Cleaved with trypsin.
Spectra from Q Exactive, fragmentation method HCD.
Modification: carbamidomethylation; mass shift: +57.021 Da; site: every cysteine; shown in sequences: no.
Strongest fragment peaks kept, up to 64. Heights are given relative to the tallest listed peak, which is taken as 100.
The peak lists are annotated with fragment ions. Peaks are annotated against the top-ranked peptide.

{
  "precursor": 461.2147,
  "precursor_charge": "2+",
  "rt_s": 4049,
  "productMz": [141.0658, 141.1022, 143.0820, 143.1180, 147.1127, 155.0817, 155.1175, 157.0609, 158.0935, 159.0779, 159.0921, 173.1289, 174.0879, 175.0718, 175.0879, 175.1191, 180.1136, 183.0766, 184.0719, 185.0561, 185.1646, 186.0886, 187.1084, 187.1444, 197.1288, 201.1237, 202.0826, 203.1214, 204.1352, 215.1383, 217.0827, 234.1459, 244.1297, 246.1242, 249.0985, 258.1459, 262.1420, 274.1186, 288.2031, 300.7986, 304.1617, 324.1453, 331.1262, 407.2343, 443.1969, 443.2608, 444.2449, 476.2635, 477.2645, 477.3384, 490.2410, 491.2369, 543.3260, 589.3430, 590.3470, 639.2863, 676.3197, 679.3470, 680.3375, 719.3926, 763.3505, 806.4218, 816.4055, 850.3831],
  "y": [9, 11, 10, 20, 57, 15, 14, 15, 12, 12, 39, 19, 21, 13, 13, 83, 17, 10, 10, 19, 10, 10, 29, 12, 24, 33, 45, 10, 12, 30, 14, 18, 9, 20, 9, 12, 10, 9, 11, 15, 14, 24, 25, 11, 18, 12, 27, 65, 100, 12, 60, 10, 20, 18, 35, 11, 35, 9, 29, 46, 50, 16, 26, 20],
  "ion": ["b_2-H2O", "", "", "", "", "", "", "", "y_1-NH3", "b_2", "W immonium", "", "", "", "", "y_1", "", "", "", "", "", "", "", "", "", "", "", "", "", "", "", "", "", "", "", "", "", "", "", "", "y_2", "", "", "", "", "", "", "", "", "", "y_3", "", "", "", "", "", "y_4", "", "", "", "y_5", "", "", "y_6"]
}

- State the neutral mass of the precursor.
  The m/z less the proton mass (1.00728), all multiplied by 2, is 920.415 Da.

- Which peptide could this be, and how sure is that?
  ASSWWER
ID confidence: confident, 99%
Also possible: -

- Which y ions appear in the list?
  y1, y2, y3, y4, y5 and y6.

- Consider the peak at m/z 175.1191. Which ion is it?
  That's y_1 at m/z 175.1191, in other words the last residue (R), charge 1+.

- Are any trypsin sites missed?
  There are none.